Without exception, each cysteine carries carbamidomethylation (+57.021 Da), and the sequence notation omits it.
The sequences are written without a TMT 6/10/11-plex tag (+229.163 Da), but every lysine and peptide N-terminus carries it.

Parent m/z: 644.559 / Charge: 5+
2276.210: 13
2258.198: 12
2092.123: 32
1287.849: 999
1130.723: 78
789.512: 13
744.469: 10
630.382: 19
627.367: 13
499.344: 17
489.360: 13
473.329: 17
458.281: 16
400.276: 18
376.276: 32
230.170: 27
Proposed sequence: SPLGSPDRPWAKPEDPSLLEDPK [0.60]
Neutral mass: 3217.759 Da
Matched peaks: 230.170 -> tag ion | 376.276 -> y1 | 473.329 -> y2 | 499.344 -> a3 | 2092.123 -> b15 | 2258.198 -> b17-H2O | 2276.210 -> b17

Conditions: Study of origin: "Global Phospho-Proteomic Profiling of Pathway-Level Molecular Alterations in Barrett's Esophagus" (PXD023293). In terms of species, the sample is from Homo sapiens. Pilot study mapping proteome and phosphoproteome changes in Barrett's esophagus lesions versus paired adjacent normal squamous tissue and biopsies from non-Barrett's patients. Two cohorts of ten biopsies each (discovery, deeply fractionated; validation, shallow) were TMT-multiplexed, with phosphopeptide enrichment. Sample details: material: esophageal biopsy; multiplexed: Barrett's esophagus, paired adjacent normal and non-Barrett's control biopsies. Protein cleavage by trypsin. Acquisition was done on Q Exactive HF-X. The software merged each recognised isotope cluster into one peak at charge 1.